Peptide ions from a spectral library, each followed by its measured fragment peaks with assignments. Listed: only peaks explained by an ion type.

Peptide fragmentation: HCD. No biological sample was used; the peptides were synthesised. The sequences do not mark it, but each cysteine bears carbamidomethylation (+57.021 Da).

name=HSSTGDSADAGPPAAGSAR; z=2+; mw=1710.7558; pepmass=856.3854
m/z | интенсивность | отнесение
110.071 | 98 | H immonium
175.118 | 19 | y1
197.103 | 15 | a2
207.087 | 13 | b2-H2O
225.098 | 78 | b2
294.117 | 10 | b3-H2O
390.212 | 8 | y4
461.246 | 9 | y5
567.219 | 8 | b6-H2O
585.225 | 11 | b6
629.338 | 14 | y7
709.362 | 16 | y8-NH3
726.386 | 32 | y8
783.418 | 31 | y9
847.392 | 21 | precursor-H2O++
854.448 | 100 | y10
969.475 | 23 | y11
986.371 | 8 | b11
1040.507 | 18 | y12
1127.538 | 51 | y13
1242.574 | 11 | y14
1299.591 | 20 | y15
1400.633 | 20 | y16
1469.664 | 9 | y17-H2O
1487.667 | 45 | y17
1574.718 | 28 | y18
END
Confidence: 99%

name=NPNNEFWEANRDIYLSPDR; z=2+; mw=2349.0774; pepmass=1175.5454
m/z | интенсивность | отнесение
136.075 | 10 | Y immonium
175.119 | 100 | y1
195.076 | 14 | b2-NH3
212.102 | 22 | b2
213.086 | 13 | int. PD
309.118 | 10 | b3-NH3
326.143 | 10 | b3
370.169 | 20 | y3-NH3
387.197 | 17 | y3
423.163 | 16 | b4-NH3
455.186 | 13 | int. PNNE
457.205 | 15 | y4-NH3
474.233 | 12 | y4
552.209 | 16 | b5-NH3
569.233 | 13 | b5
699.275 | 10 | b6-NH3
750.374 | 13 | y6
863.456 | 52 | y7
955.952 | 12 | y15++
978.486 | 16 | y8
1061.496 | 16 | y17-NH3++
1166.538 | 20 | precursor-H2O++
1167.033 | 57 | precursor-NH3++
1231.607 | 10 | y10-NH3
1487.646 | 20 | b12
1617.755 | 13 | y13-NH3
END
Confidence: 99%